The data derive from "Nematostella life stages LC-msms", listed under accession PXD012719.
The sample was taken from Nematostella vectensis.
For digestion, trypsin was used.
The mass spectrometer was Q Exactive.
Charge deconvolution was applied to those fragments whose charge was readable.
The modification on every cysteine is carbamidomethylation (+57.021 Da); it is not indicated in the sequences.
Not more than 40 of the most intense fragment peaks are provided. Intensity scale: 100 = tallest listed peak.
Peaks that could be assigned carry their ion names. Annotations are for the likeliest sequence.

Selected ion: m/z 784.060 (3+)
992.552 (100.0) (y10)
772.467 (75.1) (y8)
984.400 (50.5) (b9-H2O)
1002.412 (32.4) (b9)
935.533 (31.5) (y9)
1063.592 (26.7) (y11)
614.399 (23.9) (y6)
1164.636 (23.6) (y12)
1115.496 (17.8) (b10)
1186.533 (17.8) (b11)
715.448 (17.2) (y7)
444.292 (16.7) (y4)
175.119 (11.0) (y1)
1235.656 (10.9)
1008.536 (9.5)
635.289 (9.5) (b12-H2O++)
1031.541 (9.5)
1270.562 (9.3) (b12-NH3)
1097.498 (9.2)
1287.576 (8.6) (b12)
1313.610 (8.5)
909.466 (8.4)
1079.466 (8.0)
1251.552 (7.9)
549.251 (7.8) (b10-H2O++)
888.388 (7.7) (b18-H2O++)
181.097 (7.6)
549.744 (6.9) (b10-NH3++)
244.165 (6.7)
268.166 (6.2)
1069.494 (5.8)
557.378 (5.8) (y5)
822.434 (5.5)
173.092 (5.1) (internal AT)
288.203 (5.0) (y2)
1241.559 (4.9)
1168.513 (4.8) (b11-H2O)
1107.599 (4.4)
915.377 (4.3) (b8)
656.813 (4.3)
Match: MLTHCNTGSLATAGYGTGLGVIR (confidence 0.99)
Modified residues: only the fixed ones
Formula: C99H164N30O32S2
Bonds covered: 14 of 22
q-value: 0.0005
Protein: Methylthioribose-1-phosphate isomerase (v1g237765, A7RF00)
Observed mass: 2349.158 Da
Order not fixed by the main ion series: M1-G8, G20-V21